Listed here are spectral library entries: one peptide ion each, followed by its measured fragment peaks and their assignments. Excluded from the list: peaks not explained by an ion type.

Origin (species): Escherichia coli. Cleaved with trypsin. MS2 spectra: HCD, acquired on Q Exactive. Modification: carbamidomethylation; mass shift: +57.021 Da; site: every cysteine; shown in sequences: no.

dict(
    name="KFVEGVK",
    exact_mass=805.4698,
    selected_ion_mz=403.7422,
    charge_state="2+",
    data=[(72.081, 0.09, "immonium V"), (84.081, 0.37, "immonium K-NH3"), (101.107, 0.01, "a1"), (120.080, 0.03, "immonium F"), (129.102, 1.00, "y1-H2O"), (130.086, 0.14, "y1-NH3"), (147.113, 0.14, "y1"), (228.171, 0.02, "y2-H2O"), (246.181, 0.15, "y2"), (285.192, 0.02, "y3-H2O"), (376.185, 0.02, "int. FVE"), (433.209, 0.03, "int. FVEG"), (476.283, 0.01, "a4"), (504.283, 0.03, "b4")]
)
Estimated confidence: fairly confident

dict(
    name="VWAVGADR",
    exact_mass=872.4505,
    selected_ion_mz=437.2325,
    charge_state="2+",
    data=[(72.081, 1.00, "immonium V"), (112.087, 0.08, "immonium R-NH3"), (143.118, 0.31, "int. AV-CO"), (158.092, 0.13, "y1-NH3"), (159.092, 0.31, "immonium W"), (171.112, 0.08, "int. AV"), (175.119, 0.82, "y1"), (228.134, 0.10, "int. AVG"), (258.159, 0.47, "a2"), (273.119, 0.11, "y2-NH3"), (286.154, 0.38, "b2"), (357.191, 0.12, "b3"), (379.186, 0.11, "y7-NH3++"), (401.176, 0.11, "y4-NH3"), (418.203, 0.30, "y4"), (517.272, 0.35, "y5"), (588.309, 0.90, "y6")]
)
Estimated confidence: confident

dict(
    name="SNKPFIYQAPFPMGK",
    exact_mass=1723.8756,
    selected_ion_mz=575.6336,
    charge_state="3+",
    data=[(120.081, 0.53, "immonium F"), (129.102, 0.43, "y1-H2O"), (136.076, 0.99, "immonium Y"), (147.113, 0.11, "y1"), (186.123, 0.10, "y2-H2O"), (201.105, 0.12, "int. PM-CO"), (204.134, 0.36, "y2"), (217.133, 0.40, "int. PF-CO"), (229.099, 0.09, "int. PM"), (245.128, 0.43, "int. PF"), (292.128, 0.15, "int. YQ"), (335.175, 0.14, "y3"), (358.212, 0.17, "int. PFI"), (414.216, 0.09, "y4-H2O"), (432.227, 1.00, "y4"), (486.309, 0.09, "int. KPFI"), (579.296, 0.11, "y5"), (676.349, 0.32, "y6"), (687.382, 0.19, "b6"), (747.385, 0.16, "y7")]
)
Estimated confidence: confident

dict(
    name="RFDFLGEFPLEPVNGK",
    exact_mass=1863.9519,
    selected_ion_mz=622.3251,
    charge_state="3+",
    data=[(129.102, 0.21, "y1-H2O"), (147.113, 0.12, "y1"), (169.134, 0.17, "int. PV-CO"), (183.149, 0.53, "int. PL-CO"), (187.071, 0.17, "int. GE"), (187.107, 0.10, "y2-NH3"), (197.127, 0.10, "int. PV"), (204.134, 0.11, "y2"), (211.144, 0.33, "int. PL"), (301.151, 0.19, "y3-NH3"), (311.170, 0.16, "int. PVN"), (318.177, 0.52, "y3"), (340.185, 0.27, "b5++"), (417.247, 0.08, "y4"), (419.203, 0.42, "b3"), (427.242, 0.18, "y8++"), (497.276, 0.11, "y5-NH3"), (514.298, 0.93, "y5"), (566.272, 0.30, "b4"), (625.331, 0.23, "y6-H2O"), (643.339, 0.18, "y6"), (651.365, 0.10, "a5"), (679.354, 0.17, "b5"), (736.376, 0.43, "b6"), (756.425, 0.15, "y7"), (837.424, 0.49, "a7"), (853.479, 0.35, "y8"), (865.419, 1.00, "b7"), (984.495, 0.32, "a8"), (1012.492, 0.18, "b8")]
)
Estimated confidence: confident